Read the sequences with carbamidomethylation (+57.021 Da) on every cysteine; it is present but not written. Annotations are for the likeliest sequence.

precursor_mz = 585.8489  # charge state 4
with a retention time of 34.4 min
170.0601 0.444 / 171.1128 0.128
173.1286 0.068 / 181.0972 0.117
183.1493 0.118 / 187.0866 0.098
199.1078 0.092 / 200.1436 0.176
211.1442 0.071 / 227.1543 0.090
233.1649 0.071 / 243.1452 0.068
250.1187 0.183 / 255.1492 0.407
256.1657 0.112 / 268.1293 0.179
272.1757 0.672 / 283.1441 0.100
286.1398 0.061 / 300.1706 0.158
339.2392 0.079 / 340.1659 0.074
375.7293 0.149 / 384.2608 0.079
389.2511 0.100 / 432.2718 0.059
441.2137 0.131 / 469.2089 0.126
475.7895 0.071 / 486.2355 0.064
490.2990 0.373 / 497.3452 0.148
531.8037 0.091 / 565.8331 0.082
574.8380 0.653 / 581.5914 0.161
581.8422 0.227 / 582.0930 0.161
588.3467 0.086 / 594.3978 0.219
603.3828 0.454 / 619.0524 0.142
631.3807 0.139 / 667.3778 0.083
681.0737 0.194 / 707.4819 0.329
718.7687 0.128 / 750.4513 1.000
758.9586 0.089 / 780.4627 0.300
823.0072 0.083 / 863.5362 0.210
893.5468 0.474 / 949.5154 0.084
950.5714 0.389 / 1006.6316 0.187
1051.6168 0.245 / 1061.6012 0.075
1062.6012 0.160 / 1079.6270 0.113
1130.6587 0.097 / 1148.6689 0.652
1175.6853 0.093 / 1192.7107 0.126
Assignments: {"171.1128": "internal LG", "181.0972": "internal PT-H2O", "183.1493": "internal PI-CO", "199.1078": "internal PT", "211.1442": "internal PI", "243.1452": "internal NK", "256.1657": "internal AAI", "268.1293": "internal PTS-H2O", "272.1757": "a(2)", "286.1398": "internal PTS", "300.1706": "b(2)", "339.2392": "internal PIK", "375.7293": "y(6)(2+)", "384.2608": "internal IKAA", "389.2511": "y(3)", "432.2718": "y(7)(2+)", "475.7895": "y(8)(2+)", "486.2355": "b(4)", "490.2990": "y(4)", "531.8037": "b(10)-NH3(2+)", "565.8331": "y(10)-H2O(2+)", "574.8380": "y(10)(2+)", "581.5914": "p-NH3(4+)", "581.8422": "p-NH3(4+) M+1", "582.0930": "p-NH3(4+) M+2", "588.3467": "b(11)-NH3(2+)", "594.3978": "internal PIKAAI", "603.3828": "y(5)", "619.0524": "y(17)(3+)", "631.3807": "y(11)(2+)", "681.0737": "y(19)(3+)", "718.7687": "y(20)(3+)", "750.4513": "y(6)", "758.9586": "y(14)(2+)", "823.0072": "y(15)(2+)", "863.5362": "y(7)", "949.5154": "b(9)-NH3", "950.5714": "y(8)", "1051.6168": "y(9)", "1062.6012": "b(10)-NH3", "1079.6270": "b(10)", "1130.6587": "y(10)-H2O", "1148.6689": "y(10)", "1175.6853": "b(11)-NH3", "1192.7107": "b(11)"}
Likeliest peptide: WLGEPIKAAILPTSIFLTNKK, probability 0.99
Precursor mass error: +2.1 ppm
Bonds covered: 14 of 20
From protein: Protein arginine N-methyltransferase 5 (PRMT5, O14744)
Order taken from the database: G3-E4, P5-I6, A8-I10, N19-K21

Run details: The sample is from Homo sapiens. Sample conditions: strain: HEK293T; material: cells; treatment: MAGED2 wild type bait; genotype: MAGED2 wild type. The digesting enzyme was trypsin. How were the ions fragmented? By HCD.